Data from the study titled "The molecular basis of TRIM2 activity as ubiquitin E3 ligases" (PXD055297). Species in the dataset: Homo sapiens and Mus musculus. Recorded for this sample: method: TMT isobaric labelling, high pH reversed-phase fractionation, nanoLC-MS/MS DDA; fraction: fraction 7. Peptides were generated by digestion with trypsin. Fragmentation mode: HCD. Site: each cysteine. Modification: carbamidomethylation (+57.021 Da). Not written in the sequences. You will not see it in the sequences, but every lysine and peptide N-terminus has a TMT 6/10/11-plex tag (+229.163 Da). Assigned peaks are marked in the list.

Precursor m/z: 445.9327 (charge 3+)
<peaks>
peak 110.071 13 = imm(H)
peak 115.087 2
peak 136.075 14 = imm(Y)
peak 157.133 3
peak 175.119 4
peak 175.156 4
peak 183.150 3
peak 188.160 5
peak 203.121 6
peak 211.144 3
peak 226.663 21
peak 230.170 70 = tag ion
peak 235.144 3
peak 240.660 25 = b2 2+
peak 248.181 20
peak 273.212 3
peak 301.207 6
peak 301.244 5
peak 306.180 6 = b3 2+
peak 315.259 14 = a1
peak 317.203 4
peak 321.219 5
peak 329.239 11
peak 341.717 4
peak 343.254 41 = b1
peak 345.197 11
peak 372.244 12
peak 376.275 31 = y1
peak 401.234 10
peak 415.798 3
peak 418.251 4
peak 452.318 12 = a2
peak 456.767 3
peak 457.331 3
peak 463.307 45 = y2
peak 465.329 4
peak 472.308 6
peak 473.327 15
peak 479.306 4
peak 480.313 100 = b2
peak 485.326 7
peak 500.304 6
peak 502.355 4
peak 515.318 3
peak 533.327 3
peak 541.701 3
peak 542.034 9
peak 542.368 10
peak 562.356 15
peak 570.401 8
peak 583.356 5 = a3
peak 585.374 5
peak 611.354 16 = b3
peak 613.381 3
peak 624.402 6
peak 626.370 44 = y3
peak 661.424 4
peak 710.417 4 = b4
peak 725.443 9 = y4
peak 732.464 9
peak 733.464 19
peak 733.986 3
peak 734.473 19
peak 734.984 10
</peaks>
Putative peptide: IHMVYSK
Chance of being right: 99%
Could also be: none
Mods: only the fixed ones
Chemical formula: C56[13C]8H104N12[15N]2O14S
Residues whose order the peaks leave open: none